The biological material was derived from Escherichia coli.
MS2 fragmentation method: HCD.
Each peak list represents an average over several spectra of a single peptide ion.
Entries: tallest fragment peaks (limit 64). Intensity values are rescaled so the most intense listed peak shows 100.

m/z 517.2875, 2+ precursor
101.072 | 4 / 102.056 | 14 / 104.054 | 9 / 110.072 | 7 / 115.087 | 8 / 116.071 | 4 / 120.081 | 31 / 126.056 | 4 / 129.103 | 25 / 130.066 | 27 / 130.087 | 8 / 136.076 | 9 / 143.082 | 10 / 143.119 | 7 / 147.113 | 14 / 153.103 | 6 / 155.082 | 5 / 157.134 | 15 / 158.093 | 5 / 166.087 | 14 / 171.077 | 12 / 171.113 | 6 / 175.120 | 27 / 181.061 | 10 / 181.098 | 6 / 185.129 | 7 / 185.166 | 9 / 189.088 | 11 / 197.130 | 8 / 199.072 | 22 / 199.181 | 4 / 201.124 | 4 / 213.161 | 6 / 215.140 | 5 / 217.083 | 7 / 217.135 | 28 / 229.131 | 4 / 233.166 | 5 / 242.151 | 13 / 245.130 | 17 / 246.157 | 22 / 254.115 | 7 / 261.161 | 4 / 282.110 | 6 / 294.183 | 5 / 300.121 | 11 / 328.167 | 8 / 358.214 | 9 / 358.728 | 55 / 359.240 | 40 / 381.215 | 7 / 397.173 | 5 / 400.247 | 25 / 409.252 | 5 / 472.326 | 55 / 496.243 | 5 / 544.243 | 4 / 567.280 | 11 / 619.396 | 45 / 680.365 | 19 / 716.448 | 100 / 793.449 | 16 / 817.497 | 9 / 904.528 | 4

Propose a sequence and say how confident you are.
{"ESTPFLLAR": 0.99}

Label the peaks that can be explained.
716.448 -> y6; 358.728 -> y6^2; 472.326 -> y4; 619.396 -> y5; 359.240 -> y3; 120.081 -> imm(F); 217.135 -> internal-PF-CO; 175.120 -> y1; 400.247 -> y7-H2O^2; 199.072 -> b2-H2O; 246.157 -> y2; 245.130 -> internal-PF; 157.134 -> internal-LA-CO; 102.056 -> a1; 300.121 -> b3-H2O; 189.088 -> a2; 817.497 -> y7; 358.214 -> internal-PFL; 217.083 -> b2; 185.129 -> internal-LA; 233.166 -> internal-FL-CO; 397.173 -> b4-H2O; 409.252 -> y7^2; 158.093 -> y1-NH3; 261.161 -> internal-FL; 544.243 -> b5-H2O; 229.131 -> y2-NH3; 904.528 -> y8

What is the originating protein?
Pseudouridine-5'-phosphate glycosidase (psuG, P33025), residues 268 to 276.

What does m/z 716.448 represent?
m/z 716.448 corresponds to y6, i.e. the last 6 residues (PFLLAR), charge 1+.